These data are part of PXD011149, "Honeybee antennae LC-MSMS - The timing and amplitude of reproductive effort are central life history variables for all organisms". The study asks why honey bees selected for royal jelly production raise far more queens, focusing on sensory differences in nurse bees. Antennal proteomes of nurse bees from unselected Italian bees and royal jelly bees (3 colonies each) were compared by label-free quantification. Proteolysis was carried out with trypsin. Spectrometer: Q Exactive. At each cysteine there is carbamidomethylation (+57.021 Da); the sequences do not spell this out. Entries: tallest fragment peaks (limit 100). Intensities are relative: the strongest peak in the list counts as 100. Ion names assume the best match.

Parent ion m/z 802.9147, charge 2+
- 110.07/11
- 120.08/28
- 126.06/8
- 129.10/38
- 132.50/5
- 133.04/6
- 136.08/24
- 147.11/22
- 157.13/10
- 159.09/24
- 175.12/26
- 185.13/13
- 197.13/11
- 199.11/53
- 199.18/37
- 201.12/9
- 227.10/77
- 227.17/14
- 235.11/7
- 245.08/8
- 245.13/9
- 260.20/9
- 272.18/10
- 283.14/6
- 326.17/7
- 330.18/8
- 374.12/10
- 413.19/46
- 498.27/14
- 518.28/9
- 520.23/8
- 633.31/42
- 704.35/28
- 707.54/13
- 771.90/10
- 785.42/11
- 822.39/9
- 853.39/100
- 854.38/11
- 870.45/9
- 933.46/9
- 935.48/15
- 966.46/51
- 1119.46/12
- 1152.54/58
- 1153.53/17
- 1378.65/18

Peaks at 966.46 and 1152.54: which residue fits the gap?
That is a gap of 186.08, so it matches tryptophan (W) (residue mass 186.08).

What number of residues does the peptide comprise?
Residue count: 13.

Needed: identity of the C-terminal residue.
It is lysine (K).

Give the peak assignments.
147.11,y1
260.20,y2
518.28,y4
633.31,y5
853.39,y7
966.46,y8
1152.54,y9
1378.65,y11
227.17,b2
129.10,y1-H2O
199.18,a2
199.11,internal PE-CO
227.10,internal PE
245.08,internal DE
374.12,internal DEE
136.08,imm. Y
159.09,imm. W

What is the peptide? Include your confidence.
ILPEWIGYDEEIK 99%

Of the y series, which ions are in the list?
y1, y2, y4, y5, y7, y8, y9 and y11.

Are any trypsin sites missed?
None.

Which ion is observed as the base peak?
m/z 853.39: y7, the last 7 residues (GYDEEIK), charge 1+.